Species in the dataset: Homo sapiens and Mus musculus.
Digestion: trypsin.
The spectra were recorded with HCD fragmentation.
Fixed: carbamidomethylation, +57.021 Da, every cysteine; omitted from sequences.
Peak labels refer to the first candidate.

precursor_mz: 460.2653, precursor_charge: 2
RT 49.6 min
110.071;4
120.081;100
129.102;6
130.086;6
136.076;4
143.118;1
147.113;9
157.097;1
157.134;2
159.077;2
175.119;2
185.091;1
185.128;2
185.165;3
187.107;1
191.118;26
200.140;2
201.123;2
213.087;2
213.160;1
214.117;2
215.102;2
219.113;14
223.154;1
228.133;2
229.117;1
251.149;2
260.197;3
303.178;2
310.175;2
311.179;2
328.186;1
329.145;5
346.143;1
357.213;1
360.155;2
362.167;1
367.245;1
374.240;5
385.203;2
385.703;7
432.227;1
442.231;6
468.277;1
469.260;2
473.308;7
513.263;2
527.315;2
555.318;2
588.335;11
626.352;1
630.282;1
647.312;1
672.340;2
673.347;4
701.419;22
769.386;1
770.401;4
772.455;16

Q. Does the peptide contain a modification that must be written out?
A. No modification to report.

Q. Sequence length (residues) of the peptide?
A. It has 8 residues.

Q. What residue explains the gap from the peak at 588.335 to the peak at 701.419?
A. A residue mass of 113.084, that of leucine or isoleucine (L/I), matches the observed gap of 113.084.

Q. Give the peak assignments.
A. 147.113 is y1, 260.197 is y2, 374.240 is y3, 473.308 is y4, 588.335 is y5, 701.419 is y6, 772.455 is y7, 219.113 is b2, 129.102 is y1-H2O, 130.086 is y1-NH3, 357.213 is y3-NH3, 191.118 is a2, 157.134 is int(AL-CO), 185.128 is int(AL), 187.107 is int(DV-CO), 200.140 is int(NI-CO), 201.123 is int(LD-CO), 214.117 is int(VN), 215.102 is int(DV), 228.133 is int(NI), 229.117 is int(LD), 328.186 is int(LDV), 329.145 is int(DVN), 442.231 is int(LDVN), 120.081 is imm. F

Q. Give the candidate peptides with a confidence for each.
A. FALDVNIK (0.99)